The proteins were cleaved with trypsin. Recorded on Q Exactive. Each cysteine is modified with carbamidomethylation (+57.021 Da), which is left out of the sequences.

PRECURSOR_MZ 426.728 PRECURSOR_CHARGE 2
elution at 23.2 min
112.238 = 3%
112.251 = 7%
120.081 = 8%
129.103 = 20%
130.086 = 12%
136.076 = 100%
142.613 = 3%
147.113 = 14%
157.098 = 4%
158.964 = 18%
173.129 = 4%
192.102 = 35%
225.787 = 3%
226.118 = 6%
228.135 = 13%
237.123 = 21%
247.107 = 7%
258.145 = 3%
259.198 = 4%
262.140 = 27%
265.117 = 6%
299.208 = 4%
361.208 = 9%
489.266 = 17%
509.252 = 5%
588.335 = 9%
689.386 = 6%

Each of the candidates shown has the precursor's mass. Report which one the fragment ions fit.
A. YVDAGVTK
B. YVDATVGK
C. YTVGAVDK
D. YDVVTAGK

Candidate C.

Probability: 0.99
Peaks accounted for:
| m/z | ion |
|---|---|
| 147.11 | y1 |
| 262.14 | y2 |
| 361.21 | y3 |
| 489.27 | y5 |
| 588.34 | y6 |
| 689.39 | y7 |
| 265.12 | b2 |
| 129.10 | y1-H2O |
| 130.09 | y1-NH3 |
| 247.11 | b2-H2O |
| 237.12 | a2 |
| 157.10 | VG internal |
| 228.14 | VGA internal |
| 258.15 | TVG internal |
| 136.08 | imm Y |